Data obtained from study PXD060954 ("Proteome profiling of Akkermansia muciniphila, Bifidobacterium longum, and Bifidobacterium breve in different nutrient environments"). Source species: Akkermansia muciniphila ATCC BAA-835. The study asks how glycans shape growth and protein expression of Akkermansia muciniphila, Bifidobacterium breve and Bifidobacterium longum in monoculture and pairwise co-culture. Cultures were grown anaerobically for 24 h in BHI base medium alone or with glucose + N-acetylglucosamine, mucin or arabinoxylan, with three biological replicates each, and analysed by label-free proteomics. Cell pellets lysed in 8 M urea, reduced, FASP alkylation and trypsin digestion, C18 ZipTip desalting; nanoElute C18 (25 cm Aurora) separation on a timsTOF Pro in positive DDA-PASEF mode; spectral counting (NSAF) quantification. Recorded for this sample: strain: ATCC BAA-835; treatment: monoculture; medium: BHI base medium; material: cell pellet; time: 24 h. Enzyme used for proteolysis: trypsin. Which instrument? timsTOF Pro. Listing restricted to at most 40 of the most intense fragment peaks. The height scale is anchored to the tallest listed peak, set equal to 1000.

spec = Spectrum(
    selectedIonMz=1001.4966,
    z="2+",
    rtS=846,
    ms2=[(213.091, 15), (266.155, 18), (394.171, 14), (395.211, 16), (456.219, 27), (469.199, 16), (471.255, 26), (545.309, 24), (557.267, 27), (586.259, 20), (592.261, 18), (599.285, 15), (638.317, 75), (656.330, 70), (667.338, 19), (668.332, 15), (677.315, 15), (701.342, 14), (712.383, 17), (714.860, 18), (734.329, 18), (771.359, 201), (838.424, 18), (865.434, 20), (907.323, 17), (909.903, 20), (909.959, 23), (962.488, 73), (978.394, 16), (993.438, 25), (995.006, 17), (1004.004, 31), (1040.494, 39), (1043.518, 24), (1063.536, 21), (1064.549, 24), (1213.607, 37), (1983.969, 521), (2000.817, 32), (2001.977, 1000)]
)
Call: GQAAQTVDPATPPTGQAYTK
Confidence: strong, 90%
Mods: none
Molecular formula: C86H136N24O31
Cleavages seen: 8 of 19
Source protein: Outer membrane autotransporter barrel domain protein (Amuc_0687, B2UPY9)
Position in protein: 172-191
Taxon: Akkermansia muciniphila
Cleavage: one end was not made by the enzyme
Residues whose order the peaks leave open: G1-Q5, P9-A10, P13-T14, G15-K20
Assignments: 456.219 -> b5 | 557.267 -> b6 | 638.317 -> b7-H2O | 656.330 -> b7 | 667.338 -> y6 | 771.359 -> b8 | 865.434 -> y8 | 962.488 -> y9 | 1040.494 -> b11 | 1063.536 -> y10 | 1064.549 -> y10 iso1 | 1213.607 -> y12-H2O | 2001.977 -> precursor